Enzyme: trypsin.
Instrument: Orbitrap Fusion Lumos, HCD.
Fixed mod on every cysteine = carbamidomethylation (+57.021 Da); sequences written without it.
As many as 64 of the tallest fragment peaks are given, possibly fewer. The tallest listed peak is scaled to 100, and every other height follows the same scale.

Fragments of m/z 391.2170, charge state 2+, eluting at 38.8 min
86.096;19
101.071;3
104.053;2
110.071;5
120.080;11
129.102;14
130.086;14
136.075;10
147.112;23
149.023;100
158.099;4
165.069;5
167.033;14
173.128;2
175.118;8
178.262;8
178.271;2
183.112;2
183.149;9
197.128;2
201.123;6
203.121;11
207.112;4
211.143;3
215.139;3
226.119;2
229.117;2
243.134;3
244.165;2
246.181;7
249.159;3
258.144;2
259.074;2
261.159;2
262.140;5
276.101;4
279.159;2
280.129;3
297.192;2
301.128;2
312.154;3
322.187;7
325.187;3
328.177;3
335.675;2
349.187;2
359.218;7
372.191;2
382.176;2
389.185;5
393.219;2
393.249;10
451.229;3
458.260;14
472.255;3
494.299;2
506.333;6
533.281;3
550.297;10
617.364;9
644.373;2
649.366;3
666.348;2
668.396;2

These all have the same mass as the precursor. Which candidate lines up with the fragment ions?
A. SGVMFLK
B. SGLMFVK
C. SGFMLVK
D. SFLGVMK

Option B. Matched b and y ions stand at 1 for A, 5 for B, 2 for C and 1 for D.

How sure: 95%
Fragment ions: y(1)+ at 147.112 | L/I immonium at 86.096 | y(1)-H2O+ at 129.102 | y(1)-NH3+ at 130.086 | F immonium at 120.080 | y(3)+ at 393.249 | y(2)+ at 246.181 | b(4)+ at 389.185 | M immonium at 104.053 | b(3)+ at 258.144